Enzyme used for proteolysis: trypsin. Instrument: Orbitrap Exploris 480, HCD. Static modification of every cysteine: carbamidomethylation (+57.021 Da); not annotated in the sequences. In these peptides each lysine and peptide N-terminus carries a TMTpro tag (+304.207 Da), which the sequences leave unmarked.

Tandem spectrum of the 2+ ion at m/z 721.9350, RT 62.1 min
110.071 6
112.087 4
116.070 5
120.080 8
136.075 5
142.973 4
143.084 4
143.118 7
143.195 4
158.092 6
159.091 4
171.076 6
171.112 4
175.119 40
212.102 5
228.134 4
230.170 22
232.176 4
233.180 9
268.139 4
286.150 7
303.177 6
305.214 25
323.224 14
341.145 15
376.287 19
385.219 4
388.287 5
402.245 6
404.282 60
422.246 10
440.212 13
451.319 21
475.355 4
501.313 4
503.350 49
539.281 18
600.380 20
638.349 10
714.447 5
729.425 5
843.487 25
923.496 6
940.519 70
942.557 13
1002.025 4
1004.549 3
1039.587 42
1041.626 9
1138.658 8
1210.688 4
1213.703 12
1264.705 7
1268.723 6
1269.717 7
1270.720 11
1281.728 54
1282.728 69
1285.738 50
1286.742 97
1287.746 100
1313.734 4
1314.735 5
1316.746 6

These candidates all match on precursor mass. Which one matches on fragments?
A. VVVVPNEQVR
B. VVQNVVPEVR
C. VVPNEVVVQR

C, which is VVPNEVVVQR.

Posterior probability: 0.99
Ion assignments:
112.087  immonium R-NH3
158.092  y_1-NH3
175.119  y_1
286.150  y_2-NH3
303.177  y_2
305.214  intact tag
341.145  internal PNE
376.287  a_1
385.219  y_3-NH3
402.245  y_3
404.282  b_1
440.212  internal VPNE
475.355  a_2
501.313  y_4
503.350  b_2
539.281  internal PNEVV
600.380  y_5
638.349  internal PNEVVV
714.447  b_4
729.425  y_6
843.487  b_5
923.496  y_8-NH3
940.519  y_8
942.557  b_6
1039.587  y_9
1041.626  b_7